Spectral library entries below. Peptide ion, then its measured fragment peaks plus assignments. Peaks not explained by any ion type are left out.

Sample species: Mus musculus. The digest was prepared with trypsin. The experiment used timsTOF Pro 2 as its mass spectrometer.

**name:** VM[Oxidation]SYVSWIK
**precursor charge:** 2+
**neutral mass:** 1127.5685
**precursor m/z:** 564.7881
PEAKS
247.11 (25) b2
350.17 (15) internal SYV
446.27 (16) y3
497.21 (14) b4
533.31 (49) y4
632.37 (46) y5
882.47 (100) y7
$$$$
Reliability: confident, 99%

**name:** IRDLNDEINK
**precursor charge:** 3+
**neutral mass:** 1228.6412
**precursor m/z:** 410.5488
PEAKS
244.13 (23) y2-NH3
253.16 (12) b2-NH3
261.15 (26) y2
357.21 (12) y3-NH3
374.24 (36) y3
385.22 (100) b3
470.30 (17) a4
485.26 (10) b8++
498.29 (11) b4
612.35 (25) b5
618.30 (12) y5
710.34 (11) b6-NH3
727.38 (14) b6
$$$$
Reliability: confident, 99%